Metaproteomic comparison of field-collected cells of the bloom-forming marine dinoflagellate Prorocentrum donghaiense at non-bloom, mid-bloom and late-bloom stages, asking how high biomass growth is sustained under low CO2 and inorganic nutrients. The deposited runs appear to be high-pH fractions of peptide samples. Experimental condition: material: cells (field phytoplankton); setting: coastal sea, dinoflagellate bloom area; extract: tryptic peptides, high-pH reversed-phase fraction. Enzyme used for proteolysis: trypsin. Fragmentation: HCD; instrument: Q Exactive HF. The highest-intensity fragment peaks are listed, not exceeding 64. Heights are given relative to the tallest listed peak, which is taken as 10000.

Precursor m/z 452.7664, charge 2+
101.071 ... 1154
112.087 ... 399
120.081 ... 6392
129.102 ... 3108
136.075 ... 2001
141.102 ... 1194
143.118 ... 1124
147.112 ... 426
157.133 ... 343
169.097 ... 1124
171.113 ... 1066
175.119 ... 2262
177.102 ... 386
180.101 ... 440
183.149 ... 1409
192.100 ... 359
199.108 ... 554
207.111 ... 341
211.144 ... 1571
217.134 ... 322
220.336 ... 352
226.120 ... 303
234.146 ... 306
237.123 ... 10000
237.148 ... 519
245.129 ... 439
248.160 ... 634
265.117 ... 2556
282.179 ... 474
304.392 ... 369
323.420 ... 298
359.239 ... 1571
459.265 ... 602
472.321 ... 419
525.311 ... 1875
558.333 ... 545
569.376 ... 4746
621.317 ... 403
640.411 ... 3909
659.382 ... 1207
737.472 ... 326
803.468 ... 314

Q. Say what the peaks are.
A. imm(R-NH3) 112.087; imm(Y) 136.075; AP-CO internal 141.102; AP internal 169.097; y1+ 175.119; PI-CO internal 183.149; PI internal 211.144; a2+ 237.123; b2+ 265.117; API internal 282.179; y3+ 359.239; y4+ 472.321; y5+ 569.376; y6+ 640.411; b6+ 659.382; y7+ 803.468

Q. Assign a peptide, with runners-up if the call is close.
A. TYAPIIAR (prob. 99%)

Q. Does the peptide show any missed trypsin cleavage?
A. None were missed.

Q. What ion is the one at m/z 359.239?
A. The annotation at m/z 359.239 is y3+, which stands for the last 3 residues (IAR), charge 1+.

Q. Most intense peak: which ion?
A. Assignment for m/z 237.123: a2+, i.e. the first 2 residues (TY), charge 1+, minus CO.